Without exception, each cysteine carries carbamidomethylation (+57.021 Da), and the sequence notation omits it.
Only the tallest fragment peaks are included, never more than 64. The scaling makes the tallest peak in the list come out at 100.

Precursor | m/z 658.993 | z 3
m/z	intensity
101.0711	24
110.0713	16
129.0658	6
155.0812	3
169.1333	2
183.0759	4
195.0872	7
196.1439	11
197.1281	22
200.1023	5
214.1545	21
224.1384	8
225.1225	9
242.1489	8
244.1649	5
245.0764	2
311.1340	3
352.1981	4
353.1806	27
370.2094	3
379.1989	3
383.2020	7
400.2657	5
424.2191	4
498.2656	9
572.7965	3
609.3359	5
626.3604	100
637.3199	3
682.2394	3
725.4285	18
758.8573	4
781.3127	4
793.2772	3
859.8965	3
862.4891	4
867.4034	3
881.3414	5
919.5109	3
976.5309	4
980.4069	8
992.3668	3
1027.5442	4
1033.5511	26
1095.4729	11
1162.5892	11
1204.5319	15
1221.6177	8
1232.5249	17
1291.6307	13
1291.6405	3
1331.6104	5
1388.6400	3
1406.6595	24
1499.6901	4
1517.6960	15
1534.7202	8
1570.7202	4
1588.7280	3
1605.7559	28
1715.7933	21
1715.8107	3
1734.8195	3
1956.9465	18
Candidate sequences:
1. QLQAQDEEGGGHVPERPK - very high, 99%
Modified residues: none
Molecular formula: C82H131N27O30
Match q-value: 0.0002
Taxon: Homo sapiens
Precursor neutral mass: 1973.957 Da
Labelled peaks: y2 at 244.1649; y3 at 400.2657; y5 at 626.3604; y6 at 725.4285; y7 at 862.4891; y8 at 919.5109; y9 at 976.5309; y10 at 1033.5511; y11 at 1162.5892; y12 at 1291.6405; y13 at 1406.6595; y14 at 1534.7202; y15 at 1605.7559; y16++ at 867.4034; b2 at 242.1489; b3 at 370.2094; y5-NH3 at 609.3359; y11-H2O++ at 572.7965; y12-H2O++ at 637.3199; y13-H2O at 1388.6400; y14-NH3 at 1517.6960; y14-H2O++ at 758.8573; y15-NH3 at 1588.7280; y16-H2O at 1715.8107; b2-H2O at 224.1384; b2-NH3 at 225.1225; b3-H2O at 352.1981; b3-NH3 at 353.1806; b4-NH3 at 424.2191; b11-H2O at 1095.4729; b12-H2O at 1232.5249; a1 at 101.0711; a2 at 214.1545; VP-CO internal at 169.1333; GH internal at 195.0872; VP internal at 197.1281; QA internal at 200.1023; DE internal at 245.0764; PER internal at 383.2020; imm(H) at 110.0713

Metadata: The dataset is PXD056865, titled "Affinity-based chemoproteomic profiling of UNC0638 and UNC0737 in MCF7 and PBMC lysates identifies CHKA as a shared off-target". The specimen is from Homo sapiens. The sample: strain: peripheral blood mononuclear cells; material: whole cell lysate; extract: affinity pull-down on immobilised UNC0965 (biotinylated UNC0638). Digestion: trypsin. The instrument in this experiment was Q Exactive. The software merged each recognised isotope cluster into one peak at charge 1.